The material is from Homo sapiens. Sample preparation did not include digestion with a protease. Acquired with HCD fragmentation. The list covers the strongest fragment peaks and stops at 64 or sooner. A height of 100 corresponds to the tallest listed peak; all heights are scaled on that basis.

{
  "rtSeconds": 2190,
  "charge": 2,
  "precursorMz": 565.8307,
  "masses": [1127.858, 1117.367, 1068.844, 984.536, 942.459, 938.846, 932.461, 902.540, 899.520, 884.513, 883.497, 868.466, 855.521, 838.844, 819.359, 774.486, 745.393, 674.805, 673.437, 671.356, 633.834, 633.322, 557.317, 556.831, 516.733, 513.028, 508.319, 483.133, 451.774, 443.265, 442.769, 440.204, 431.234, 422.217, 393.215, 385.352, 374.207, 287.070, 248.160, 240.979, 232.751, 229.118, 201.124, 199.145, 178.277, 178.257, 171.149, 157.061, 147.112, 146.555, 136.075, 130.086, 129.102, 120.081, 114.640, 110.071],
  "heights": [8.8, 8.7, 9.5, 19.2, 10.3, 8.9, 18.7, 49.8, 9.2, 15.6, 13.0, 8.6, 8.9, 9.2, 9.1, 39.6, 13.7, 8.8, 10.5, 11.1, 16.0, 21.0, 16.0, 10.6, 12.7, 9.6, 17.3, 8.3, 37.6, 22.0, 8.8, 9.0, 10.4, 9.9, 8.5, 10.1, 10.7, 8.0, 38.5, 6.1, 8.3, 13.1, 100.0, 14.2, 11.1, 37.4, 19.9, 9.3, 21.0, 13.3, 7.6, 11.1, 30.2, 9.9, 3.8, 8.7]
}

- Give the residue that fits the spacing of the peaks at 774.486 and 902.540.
  The residue matching the gap of 128.054 is glutamine (Q), residue mass 128.059.

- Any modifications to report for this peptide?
  No, none to report.

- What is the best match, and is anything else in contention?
  DIQTGRVLTK (prob. 99%)

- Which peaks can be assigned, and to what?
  {"129.102": "y1-H2O", "130.086": "y1-NH3", "147.112": "y1", "201.124": "a2", "229.118": "b2", "248.160": "y2", "442.769": "y8-H2O^2+", "443.265": "y8-NH3^2+", "451.774": "y8^2+", "508.319": "y9^2+", "556.831": "p-H2O^2+", "557.317": "p-NH3^2+", "671.356": "b6", "673.437": "y6", "774.486": "y7", "883.497": "b8", "902.540": "y8", "984.536": "b9"}

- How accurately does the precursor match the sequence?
  The theoretical m/z is 565.8300, which gives an error of +1.2 ppm.

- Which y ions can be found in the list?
  y1, y2, y6, y7, y8 and y9.

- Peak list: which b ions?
  b2, b6, b8 and b9.

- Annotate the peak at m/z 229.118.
  m/z 229.118 is labelled b2, which refers to the first 2 residues (DI), charge 1+.